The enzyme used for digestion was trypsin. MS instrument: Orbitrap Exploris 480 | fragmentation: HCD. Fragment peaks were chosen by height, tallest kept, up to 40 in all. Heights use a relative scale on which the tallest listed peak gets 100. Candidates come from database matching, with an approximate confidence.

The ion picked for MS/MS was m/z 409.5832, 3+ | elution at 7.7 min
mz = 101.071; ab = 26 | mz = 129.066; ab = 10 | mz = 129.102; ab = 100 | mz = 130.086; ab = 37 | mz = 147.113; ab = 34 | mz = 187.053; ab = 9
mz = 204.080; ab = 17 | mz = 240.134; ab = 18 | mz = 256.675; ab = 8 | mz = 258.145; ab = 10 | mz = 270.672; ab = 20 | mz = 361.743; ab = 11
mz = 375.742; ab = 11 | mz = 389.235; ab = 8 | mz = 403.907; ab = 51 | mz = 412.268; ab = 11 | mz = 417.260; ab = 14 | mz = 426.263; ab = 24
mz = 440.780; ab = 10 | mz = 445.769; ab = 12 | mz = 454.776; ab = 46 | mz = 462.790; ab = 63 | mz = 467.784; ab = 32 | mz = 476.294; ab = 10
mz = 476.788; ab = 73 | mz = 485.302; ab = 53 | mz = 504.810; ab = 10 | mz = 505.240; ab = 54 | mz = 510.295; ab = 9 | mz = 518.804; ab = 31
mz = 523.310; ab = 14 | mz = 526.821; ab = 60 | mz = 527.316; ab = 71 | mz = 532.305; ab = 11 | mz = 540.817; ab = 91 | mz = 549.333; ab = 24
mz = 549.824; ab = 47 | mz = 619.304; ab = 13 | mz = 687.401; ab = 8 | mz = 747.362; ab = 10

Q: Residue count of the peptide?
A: 10 residues in total.

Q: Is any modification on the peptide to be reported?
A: No, none.

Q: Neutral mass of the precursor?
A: With 1.00728 as the proton mass, (m/z − 1.00728) × 3 = 1225.728 Da.

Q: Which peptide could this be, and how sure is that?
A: {"RLNRPITTQK": "high"}

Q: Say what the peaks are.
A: imm. Q (101.071) | y1-H2O (129.102) | y1-NH3 (130.086) | y1 (147.113) | y2-NH3 (258.145) | b4 2+ (270.672) | b6 2+ (375.742) | parent-NH3 3+ (403.907) | b7-H2O 2+ (417.260) | b7 2+ (426.263) | b8-H2O 2+ (467.784) | b8 2+ (476.788) | b4-NH3 (523.310) | b9-NH3 2+ (532.305) | b9 2+ (540.817) | y6 (687.401)

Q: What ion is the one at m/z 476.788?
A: The peak at m/z 476.788 belongs to b8 2+, i.e. the first 8 residues (RLNRPITT), charge 2+.

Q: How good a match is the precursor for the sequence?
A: theoretical_mz=409.5824; error=+1.8 ppm.

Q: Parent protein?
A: alpha-L-fucosidase (Amuc_0392, B2UNB9), residues 466 to 475.